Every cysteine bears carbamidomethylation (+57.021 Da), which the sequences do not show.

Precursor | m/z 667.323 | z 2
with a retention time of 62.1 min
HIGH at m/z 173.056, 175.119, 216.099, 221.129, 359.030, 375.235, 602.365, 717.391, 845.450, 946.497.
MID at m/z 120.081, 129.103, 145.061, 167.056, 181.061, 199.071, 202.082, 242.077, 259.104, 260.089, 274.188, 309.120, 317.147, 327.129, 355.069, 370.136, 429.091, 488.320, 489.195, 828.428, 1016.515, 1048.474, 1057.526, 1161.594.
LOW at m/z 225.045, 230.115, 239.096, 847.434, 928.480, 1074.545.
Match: [Carbamyl]-ESQTQDNITVR
Conf.: very strong, 99%
Modifications: carbamylation on the N-terminus
Backbone bonds with an ion: 10 of 10
Protein: Regulator of nonsense transcripts 1 (UPF1, Q92900)
Species: Homo sapiens
Neutral mass: 1332.631 Da
Order not shown by the fragments: none
Peak annotations: [(145.061, "a1"), (173.056, "b1"), (175.119, "y1"), (216.099, "internal SQ"), (230.115, "internal QT"), (242.077, "b2-H2O"), (260.089, "b2"), (274.188, "y2"), (317.147, "internal SQT"), (370.136, "b3-H2O"), (375.235, "y3"), (488.320, "y4"), (489.195, "b4"), (602.365, "y5"), (717.391, "y6"), (828.428, "y7-NH3"), (845.450, "y7"), (928.480, "y8-H2O"), (946.497, "y8"), (1057.526, "y9-NH3"), (1161.594, "y10")]

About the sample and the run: The sample comes from Homo sapiens. Sample conditions: strain: HEK293T; material: cells; method: Q Exactive, data-dependent MS/MS. Proteolysis: trypsin. Dissociation method: HCD.